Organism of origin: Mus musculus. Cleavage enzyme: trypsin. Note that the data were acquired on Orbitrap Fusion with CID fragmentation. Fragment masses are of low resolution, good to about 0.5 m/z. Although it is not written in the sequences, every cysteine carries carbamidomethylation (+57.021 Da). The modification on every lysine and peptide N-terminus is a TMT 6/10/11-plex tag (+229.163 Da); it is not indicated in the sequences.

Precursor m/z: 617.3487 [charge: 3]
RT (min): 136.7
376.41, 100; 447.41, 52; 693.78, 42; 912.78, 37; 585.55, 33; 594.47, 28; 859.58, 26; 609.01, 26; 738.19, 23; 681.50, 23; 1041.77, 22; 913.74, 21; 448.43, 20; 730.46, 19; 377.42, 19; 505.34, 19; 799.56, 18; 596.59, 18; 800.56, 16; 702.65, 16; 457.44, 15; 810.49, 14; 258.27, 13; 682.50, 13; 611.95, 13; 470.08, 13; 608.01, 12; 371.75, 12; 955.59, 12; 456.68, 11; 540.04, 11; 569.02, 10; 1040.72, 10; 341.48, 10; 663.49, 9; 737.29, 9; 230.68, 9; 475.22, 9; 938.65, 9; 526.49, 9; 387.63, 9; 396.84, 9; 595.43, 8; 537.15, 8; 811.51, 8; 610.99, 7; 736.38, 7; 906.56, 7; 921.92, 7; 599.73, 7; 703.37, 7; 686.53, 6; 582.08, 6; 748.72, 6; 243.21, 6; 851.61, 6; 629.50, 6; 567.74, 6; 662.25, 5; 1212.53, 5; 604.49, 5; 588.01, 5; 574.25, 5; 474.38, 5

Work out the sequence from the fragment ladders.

For the precursor at m/z 617.3487 in charge state 3+, the neutral mass is 1849.024 Da.

y series (read from the C-terminus; start 19.018, water plus a proton):
y1 376.41: +357.39 = K(+229.16)
y2 447.41: +71.00 = A
y3 594.47: +147.06 = perhaps F, or M(+15.99)
y4 681.50: +87.03 = S
y5 810.49: +128.99 = E
y6 938.65: +128.16 = Q
Gap between the last y ion and the whole peptide (MH+): 911.38 = an open gap

With a proton (1.007) as the starting point, the b ladder from the N-terminus reads:
b? 686.53: +685.52 = a gap, perhaps K(+229.16) + V, after taking off the terminal +229.16
b? 799.56: +113.03 = L/I
b? 912.78: +113.22 = L/I
b? 1040.72: +127.94 = Q

Putting the steps together: [685.52]LLQES[147.06]AK. This is not a full sequence. I and L are not distinguished.

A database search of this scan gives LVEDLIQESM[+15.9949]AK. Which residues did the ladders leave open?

- [+229.1629]-LVED: calculated 685.385, observed 685.52
- M[+15.9949]: calculated 147.035, observed 147.06
Its calculated mass is 1849.027 Da, and the precursor gives 1849.024.

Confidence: near certain
Fragment ions: 341.48 = y4 2+; 376.41 = y1; 377.42 = y1 13C; 447.41 = y2; 448.43 = y2 13C; 470.08 = y6 2+; 526.49 = y7 2+; 585.55 = b8 2+; 594.47 = y3; 595.43 = y3 13C; 663.49 = y4-H2O; 681.50 = y4; 682.50 = y4 13C; 686.53 = b4; 693.78 = b10-H2O 2+; 702.65 = b10 2+; 738.19 = b11 2+; 799.56 = b5; 810.49 = y5; 811.51 = y5 13C; 912.78 = b6; 913.74 = b6 13C; 938.65 = y6; 1040.72 = b7